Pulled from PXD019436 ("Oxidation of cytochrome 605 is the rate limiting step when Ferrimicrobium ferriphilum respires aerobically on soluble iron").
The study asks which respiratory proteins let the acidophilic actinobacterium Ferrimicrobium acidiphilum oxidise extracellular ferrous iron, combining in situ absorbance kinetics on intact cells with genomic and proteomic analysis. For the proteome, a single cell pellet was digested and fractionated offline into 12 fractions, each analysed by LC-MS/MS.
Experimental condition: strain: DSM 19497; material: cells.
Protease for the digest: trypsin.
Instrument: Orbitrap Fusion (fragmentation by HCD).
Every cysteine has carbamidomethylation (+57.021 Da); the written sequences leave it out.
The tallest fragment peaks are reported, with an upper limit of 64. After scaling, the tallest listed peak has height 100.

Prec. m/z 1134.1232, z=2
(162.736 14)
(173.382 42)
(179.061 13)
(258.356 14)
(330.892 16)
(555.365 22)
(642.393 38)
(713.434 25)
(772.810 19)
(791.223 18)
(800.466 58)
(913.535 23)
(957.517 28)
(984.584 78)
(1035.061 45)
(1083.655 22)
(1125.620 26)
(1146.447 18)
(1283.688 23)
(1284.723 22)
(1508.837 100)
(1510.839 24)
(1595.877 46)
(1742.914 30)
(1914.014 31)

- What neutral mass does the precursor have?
  M = (m/z − 1.00728) × 2 = 2266.232 Da.

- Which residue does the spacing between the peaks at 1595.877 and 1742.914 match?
  Between the peaks lies a gap of 147.037, matching methionine (M) with oxidation, for which the residue mass is 147.035.

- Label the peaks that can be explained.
  555.365 [y5]; 642.393 [y6 +S]; 713.434 [y7 +A]; 800.466 [y8 +S]; 913.535 [y9 +L]; 984.584 [y10 +A]; 1083.655 [y11 +V]; 1508.837 [y15]; 1595.877 [y16 +S]; 1742.914 [y17 +M(+15.99)]; 1035.061 [y21^2]; 1283.688 [b13]; 1125.620 [precursor-NH3^2]

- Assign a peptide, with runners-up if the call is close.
  VVGVGIM(+15.99)SPQEAVALSASGPILR 99%

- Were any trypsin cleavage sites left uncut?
  There are none.